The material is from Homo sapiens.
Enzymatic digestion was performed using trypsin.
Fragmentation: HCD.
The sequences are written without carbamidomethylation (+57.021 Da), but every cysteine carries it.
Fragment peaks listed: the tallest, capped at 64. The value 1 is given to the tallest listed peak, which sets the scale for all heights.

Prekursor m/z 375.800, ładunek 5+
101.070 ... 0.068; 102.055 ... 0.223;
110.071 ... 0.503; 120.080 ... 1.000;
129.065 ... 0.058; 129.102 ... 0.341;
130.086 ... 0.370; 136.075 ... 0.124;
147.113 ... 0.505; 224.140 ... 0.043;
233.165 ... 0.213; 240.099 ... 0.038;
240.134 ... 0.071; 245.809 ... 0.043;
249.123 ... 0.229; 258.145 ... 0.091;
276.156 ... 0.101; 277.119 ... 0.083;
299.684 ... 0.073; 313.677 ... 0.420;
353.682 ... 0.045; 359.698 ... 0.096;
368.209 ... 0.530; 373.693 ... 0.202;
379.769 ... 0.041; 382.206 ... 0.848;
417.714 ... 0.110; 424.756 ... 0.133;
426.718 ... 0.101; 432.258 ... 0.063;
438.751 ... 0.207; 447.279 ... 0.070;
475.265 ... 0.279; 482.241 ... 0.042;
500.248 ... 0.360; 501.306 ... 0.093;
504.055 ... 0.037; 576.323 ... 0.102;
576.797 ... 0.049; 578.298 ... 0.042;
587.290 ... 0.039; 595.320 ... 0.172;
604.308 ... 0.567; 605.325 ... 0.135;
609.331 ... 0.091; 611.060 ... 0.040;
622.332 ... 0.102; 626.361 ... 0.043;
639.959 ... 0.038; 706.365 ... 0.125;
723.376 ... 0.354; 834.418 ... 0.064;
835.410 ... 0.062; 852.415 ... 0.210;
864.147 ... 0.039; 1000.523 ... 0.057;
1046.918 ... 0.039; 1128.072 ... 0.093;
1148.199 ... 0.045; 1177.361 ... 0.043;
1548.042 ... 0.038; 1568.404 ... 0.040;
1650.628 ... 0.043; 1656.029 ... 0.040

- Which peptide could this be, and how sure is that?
  RARQNHLFEQYREK
Match probability: 0.99

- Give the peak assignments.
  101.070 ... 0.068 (immonium Q); 102.055 ... 0.223 (immonium E);
110.071 ... 0.503 (immonium H); 120.080 ... 1.000 (immonium F);
129.065 ... 0.058 (unknown); 129.102 ... 0.341 (y1-H2O);
130.086 ... 0.370 (y1-NH3); 136.075 ... 0.124 (immonium Y);
147.113 ... 0.505 (y1); 224.140 ... 0.043 (unknown);
233.165 ... 0.213 (unknown); 240.099 ... 0.038 (unknown);
240.134 ... 0.071 (unknown); 245.809 ... 0.043 (unknown);
249.123 ... 0.229 (internal-FE-CO); 258.145 ... 0.091 (y2-H2O);
276.156 ... 0.101 (y2); 277.119 ... 0.083 (internal-FE);
299.684 ... 0.073 (unknown); 313.677 ... 0.420 (b5 2+);
353.682 ... 0.045 (y5-NH3 2+); 359.698 ... 0.096 (unknown);
368.209 ... 0.530 (unknown); 373.693 ... 0.202 (b6-NH3 2+);
379.769 ... 0.041 (unknown); 382.206 ... 0.848 (b6 2+);
417.714 ... 0.110 (y6-H2O 2+); 424.756 ... 0.133 (unknown);
426.718 ... 0.101 (y6 2+); 432.258 ... 0.063 (y3);
438.751 ... 0.207 (b7 2+); 447.279 ... 0.070 (unknown);
475.265 ... 0.279 (unknown); 482.241 ... 0.042 (unknown);
500.248 ... 0.360 (y7 2+); 501.306 ... 0.093 (unknown);
504.055 ... 0.037 (unknown); 576.323 ... 0.102 (unknown);
576.797 ... 0.049 (b9 2+); 578.298 ... 0.042 (y4-NH3);
587.290 ... 0.039 (unknown); 595.320 ... 0.172 (y4);
604.308 ... 0.567 (unknown); 605.325 ... 0.135 (unknown);
609.331 ... 0.091 (unknown); 611.060 ... 0.040 (unknown);
622.332 ... 0.102 (unknown); 626.361 ... 0.043 (unknown);
639.959 ... 0.038 (unknown); 706.365 ... 0.125 (unknown);
723.376 ... 0.354 (y5); 834.418 ... 0.064 (y6-H2O);
835.410 ... 0.062 (unknown); 852.415 ... 0.210 (y6);
864.147 ... 0.039 (unknown); 1000.523 ... 0.057 (unknown);
1046.918 ... 0.039 (unknown); 1128.072 ... 0.093 (unknown);
1148.199 ... 0.045 (unknown); 1177.361 ... 0.043 (unknown);
1548.042 ... 0.038 (unknown); 1568.404 ... 0.040 (unknown);
1650.628 ... 0.043 (unknown); 1656.029 ... 0.040 (unknown)